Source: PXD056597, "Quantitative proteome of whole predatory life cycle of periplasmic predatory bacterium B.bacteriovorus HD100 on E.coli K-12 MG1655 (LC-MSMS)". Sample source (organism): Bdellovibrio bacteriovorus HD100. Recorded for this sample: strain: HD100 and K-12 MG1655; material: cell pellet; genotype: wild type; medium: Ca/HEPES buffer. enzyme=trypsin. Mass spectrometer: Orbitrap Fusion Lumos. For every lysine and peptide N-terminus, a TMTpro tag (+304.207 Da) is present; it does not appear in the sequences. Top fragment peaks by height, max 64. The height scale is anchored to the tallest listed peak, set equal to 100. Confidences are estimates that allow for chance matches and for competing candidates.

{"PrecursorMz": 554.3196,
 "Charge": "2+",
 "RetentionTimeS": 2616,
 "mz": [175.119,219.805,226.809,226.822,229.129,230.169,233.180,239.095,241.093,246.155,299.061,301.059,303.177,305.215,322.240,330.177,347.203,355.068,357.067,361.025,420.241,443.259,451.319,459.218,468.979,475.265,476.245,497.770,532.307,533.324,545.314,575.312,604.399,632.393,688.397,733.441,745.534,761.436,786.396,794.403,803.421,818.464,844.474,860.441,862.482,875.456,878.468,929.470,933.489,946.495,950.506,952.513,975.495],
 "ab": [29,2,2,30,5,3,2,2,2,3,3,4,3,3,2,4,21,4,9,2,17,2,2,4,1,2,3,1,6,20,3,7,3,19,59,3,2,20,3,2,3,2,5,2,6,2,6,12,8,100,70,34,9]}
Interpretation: DLVETAR (99%)
Matched intensity: 41%
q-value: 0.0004
Species: Bdellovibrio bacteriovorus
Stretches of unproven order: none
Peaks accounted for:
m/z 688.40: y(6)
m/z 175.12: y(1)
m/z 347.20: y(3)
m/z 761.44: b(4)
m/z 533.32: b(2)
m/z 632.39: b(3)
m/z 420.24: b(1)
m/z 575.31: y(5)
m/z 862.48: b(5)
m/z 844.47: b(5)-H2O
m/z 229.13: y(2)-NH3
m/z 330.18: y(3)-NH3
m/z 459.22: y(4)-NH3
m/z 246.16: y(2)
m/z 604.40: a(3)
m/z 545.31: parent-H2O++
m/z 305.22: intact tag
m/z 733.44: a(4)
m/z 476.25: y(4)